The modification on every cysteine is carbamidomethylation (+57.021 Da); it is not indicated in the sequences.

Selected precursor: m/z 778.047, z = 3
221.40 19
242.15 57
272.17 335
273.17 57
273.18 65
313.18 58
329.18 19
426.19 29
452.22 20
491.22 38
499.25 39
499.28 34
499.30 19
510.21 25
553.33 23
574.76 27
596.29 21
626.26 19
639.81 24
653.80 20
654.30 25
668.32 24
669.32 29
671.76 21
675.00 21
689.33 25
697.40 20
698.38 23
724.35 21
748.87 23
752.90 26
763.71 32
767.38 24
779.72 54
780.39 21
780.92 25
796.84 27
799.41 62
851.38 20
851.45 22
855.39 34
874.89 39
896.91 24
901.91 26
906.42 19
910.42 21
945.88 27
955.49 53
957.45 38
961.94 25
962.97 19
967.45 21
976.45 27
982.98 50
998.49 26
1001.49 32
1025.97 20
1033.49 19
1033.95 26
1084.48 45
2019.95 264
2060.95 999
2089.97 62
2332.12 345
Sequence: AGIAPLTTDGVNASAGGVQINDPR and a calcium ion in place of two protons (+37.947 Da), position not fixed by the fragments
Confidence in the match: 0.40
Peak labels:
221.40 19 ?
242.15 57 b3
272.17 335 y2
273.17 57 ?
273.18 65 ?
313.18 58 b4
329.18 19 ?
426.19 29 ?
452.22 20 ?
491.22 38 ?
499.25 39 ?
499.28 34 ?
499.30 19 ?
510.21 25 ?
553.33 23 ?
574.76 27 ?
596.29 21 ?
626.26 19 ?
639.81 24 ?
653.80 20 ?
654.30 25 ?
668.32 24 ?
669.32 29 ?
671.76 21 ?
675.00 21 ?
689.33 25 ?
697.40 20 ?
698.38 23 ?
724.35 21 ?
748.87 23 ?
752.90 26 ?
763.71 32 ?
767.38 24 ?
779.72 54 ?
780.39 21 ?
780.92 25 ?
796.84 27 ?
799.41 62 ?
851.38 20 ?
851.45 22 ?
855.39 34 ?
874.89 39 ?
896.91 24 ?
901.91 26 ?
906.42 19 ?
910.42 21 ?
945.88 27 ?
955.49 53 y9
957.45 38 ?
961.94 25 y19^2
962.97 19 ?
967.45 21 ?
976.45 27 ?
982.98 50 ?
998.49 26 ?
1001.49 32 ?
1025.97 20 ?
1033.49 19 ?
1033.95 26 ?
1084.48 45 ?
2019.95 264 y20
2060.95 999 b22
2089.97 62 ?
2332.12 345 prec

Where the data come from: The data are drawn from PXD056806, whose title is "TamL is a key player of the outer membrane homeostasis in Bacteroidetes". Species of origin: Flavobacterium johnsoniae. Recorded for this sample: medium: CYE medium. Cleavage enzyme: trypsin. Mass spectrometer used: timsTOF Pro.